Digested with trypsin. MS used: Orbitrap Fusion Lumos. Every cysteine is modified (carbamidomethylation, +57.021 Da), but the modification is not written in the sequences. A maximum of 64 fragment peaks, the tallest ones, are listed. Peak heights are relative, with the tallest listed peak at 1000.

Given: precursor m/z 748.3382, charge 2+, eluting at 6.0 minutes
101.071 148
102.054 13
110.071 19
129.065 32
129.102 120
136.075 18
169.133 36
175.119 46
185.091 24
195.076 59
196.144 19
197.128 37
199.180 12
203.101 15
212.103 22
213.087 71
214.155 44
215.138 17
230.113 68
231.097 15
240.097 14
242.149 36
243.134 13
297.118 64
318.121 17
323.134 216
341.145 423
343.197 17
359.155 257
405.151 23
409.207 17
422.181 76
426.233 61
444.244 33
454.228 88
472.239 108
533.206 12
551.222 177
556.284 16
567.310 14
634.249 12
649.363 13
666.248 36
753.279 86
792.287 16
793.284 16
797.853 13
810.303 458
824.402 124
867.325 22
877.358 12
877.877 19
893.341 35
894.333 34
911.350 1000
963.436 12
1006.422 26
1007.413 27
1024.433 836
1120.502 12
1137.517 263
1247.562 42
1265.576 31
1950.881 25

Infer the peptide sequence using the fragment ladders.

The precursor ion at m/z 748.3382 carries charge 2+, so its neutral mass is 1494.662 Da.

In the y series, reading runs from the C-terminus and begins at water plus a proton (19.018):
y1 175.119: +156.101 = R
y3 422.181: +247.062 = a gap that could be C(+57.02) + S
y4 551.222: +129.041 = E
y5 666.248: +115.026 = D
y6 753.279: +87.031 = S
y7 810.303: +57.024 = G
y8 911.350: +101.047 = T
y9 1024.433: +113.083 = L/I
y10 1137.517: +113.084 = L/I
y11 1265.576: +128.059 = Q
From the last y ion to the whole peptide (MH+): 230.09 = a gap that could be E + T, or M + V

b series from the N-terminal end, starting value H+ (1.007):
b2 231.097: +230.090 = a gap that could be E + T, or M + V
b3 359.155: +128.058 = Q
b4 472.239: +113.084 = L/I

These singly charged ions give only part of the sequence: {230.090}QLLTGSDE{247.062}R. Mass does not tell L from I, so L stands for either.

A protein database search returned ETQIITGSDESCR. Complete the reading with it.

230.090 Da is ET, whose residues add up to 230.090.
247.062 Da is SC[Carbamidomethyl], whose residues add up to 247.063.
Calculated mass 1494.662 Da; observed 1494.662 Da.

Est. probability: 0.99
What each peak is: 101.07 immonium Q, 102.05 a(1), 175.12 y(1), 197.13 int IT-H2O, 203.10 a(2), 212.10 int TQ-H2O, 213.09 b(2)-H2O, 214.16 int QI-CO, 215.14 int IT, 230.11 int TQ, 231.10 b(2), 242.15 int QI, 318.12 y(2)-NH3, 341.15 b(3)-H2O, 343.20 int TQI, 359.16 b(3), 405.15 y(3)-NH3, 422.18 y(3), 444.24 a(4), 454.23 b(4)-H2O, 472.24 b(4), 551.22 y(4), 567.31 b(5)-H2O, 666.25 y(5), 753.28 y(6), 792.29 y(7)-H2O, 793.28 y(7)-NH3, 810.30 y(7), 893.34 y(8)-H2O, 911.35 y(8), 1006.42 y(9)-H2O, 1007.41 y(9)-NH3, 1024.43 y(9), 1120.50 y(10)-NH3, 1137.52 y(10), 1247.56 y(11)-H2O, 1265.58 y(11)